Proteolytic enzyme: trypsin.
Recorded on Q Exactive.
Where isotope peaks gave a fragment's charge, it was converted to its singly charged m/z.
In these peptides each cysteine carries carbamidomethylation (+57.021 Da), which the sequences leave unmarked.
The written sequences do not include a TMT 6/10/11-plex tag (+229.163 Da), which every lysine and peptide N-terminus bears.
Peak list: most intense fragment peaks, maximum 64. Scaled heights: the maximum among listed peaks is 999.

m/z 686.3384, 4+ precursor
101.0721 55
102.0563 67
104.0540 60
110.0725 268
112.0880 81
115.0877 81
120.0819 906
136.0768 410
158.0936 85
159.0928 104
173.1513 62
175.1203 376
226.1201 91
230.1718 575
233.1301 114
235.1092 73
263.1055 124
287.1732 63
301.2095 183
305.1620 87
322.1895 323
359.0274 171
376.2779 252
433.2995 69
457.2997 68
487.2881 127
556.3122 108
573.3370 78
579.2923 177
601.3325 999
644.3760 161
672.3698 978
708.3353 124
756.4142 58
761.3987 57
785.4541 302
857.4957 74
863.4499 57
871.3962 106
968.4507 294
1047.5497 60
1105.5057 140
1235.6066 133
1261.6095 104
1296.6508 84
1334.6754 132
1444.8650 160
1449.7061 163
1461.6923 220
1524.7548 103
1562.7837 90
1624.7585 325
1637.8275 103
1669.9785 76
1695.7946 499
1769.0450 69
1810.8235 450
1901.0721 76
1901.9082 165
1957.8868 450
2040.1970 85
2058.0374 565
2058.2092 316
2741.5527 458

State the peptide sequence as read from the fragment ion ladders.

The precursor ion (m/z 686.3384, charge 4+) has a neutral mass of 2741.324 Da.

y series (read from the C-terminus; start 19.018, water plus a proton):
y1 175.1203: +156.1025 = R
y2 322.1895: +147.0692 = F
y ion 579.2923: +257.1028 = a gap consistent with A + W, or C(+57.02) + P, or E + Q
y ion 708.3353: +129.0430 = E
y ion 871.3962: +163.0609 = Y
y ion 968.4507: +97.0545 = P
y ion 1105.5057: +137.0550 = H
y ion 1261.6095: +156.1038 = R
y ion 1461.6923: +200.0828 = a gap consistent with A + E
y ion 1624.7585: +163.0662 = Y
y ion 1695.7946: +71.0361 = A
y ion 1810.8235: +115.0289 = D
y ion 1957.8868: +147.0633 = F
MH+ - last y ion: 784.44 = a stretch that the mass alone does not identify

b ions: N-terminus first, starting mass one proton (1.007):
b1 301.2095: +300.2022 = A with the terminal +229.16
b2 487.2881: +186.0786 = W
b3 601.3325: +114.0444 = N
b4 672.3698: +71.0373 = A
b5 785.4541: +113.0843 = L/I
b7 1047.5497: +262.0956 = a gap consistent with D + F, or M + M
b ion 1637.8275: +590.2778 = a stretch that the mass alone does not identify

These steps get as far as AWNALFDAY(200.0828 Da)RHPYE(257.1028 Da)FR, leaving the gaps open. Leu and Ile weigh the same, so both are written L.

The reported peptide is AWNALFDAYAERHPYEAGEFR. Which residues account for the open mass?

AE accounts for the 200.0828 gap (calc. 200.080).
AGE accounts for the 257.1028 gap (calc. 257.101).
The whole peptide comes to 2741.319 Da, against 2741.324 measured.

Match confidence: very high, 99%
Peak annotations:
ion	m/z
b3	601.33
b4	672.37
immonium F	120.08
whole tag	230.17
y14	1695.79
y15	1810.82
y16	1957.89
immonium Y	136.08
y1	175.12
y13	1624.76
y2	322.19
b5	785.45
y8	968.45
immonium H	110.07
y12	1461.69
b1	301.21
y5	579.29
a4	644.38
y9	1105.51
b10-H2O	1334.68
b2	487.29
int(FD)	263.11
y6	708.34
y7	871.40
y10	1261.61
immonium W	159.09
b12	1637.83
y3²⁺	226.12
y2-NH3	305.16
y1-NH3	158.09
immonium R-NH3	112.09
a3	573.34
int(AY)	235.11
immonium E	102.06
b7	1047.55